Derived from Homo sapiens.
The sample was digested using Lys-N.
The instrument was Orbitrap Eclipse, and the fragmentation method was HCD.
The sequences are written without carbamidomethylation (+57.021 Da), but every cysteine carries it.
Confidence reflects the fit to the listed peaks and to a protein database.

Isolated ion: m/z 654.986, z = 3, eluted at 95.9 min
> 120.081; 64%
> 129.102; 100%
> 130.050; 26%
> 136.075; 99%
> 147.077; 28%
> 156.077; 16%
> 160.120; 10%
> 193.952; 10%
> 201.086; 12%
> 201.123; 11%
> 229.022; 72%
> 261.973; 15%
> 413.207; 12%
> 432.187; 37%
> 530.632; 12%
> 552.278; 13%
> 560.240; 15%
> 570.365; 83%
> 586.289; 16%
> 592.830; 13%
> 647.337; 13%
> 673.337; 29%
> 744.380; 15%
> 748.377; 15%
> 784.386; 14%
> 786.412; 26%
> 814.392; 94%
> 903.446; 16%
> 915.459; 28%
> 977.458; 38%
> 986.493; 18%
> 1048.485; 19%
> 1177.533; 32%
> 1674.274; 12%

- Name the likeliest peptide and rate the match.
  KADSPSIDYAELLQHFE (confidence 99%)

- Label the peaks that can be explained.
  120.081 imm F, 130.050 y1-H2O+, 136.075 imm Y, 201.086 int AE, 201.123 int SI, 432.187 y3+, 560.240 y4+, 586.289 b6+, 673.337 y5+, 786.412 y6+, 814.392 b8+, 915.459 y7+, 977.458 b9+, 986.493 y8+, 1048.485 b10+, 1177.533 b11+

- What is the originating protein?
  Protein VAC14 homolog (VAC14, Q08AM6), residues 740 to 756.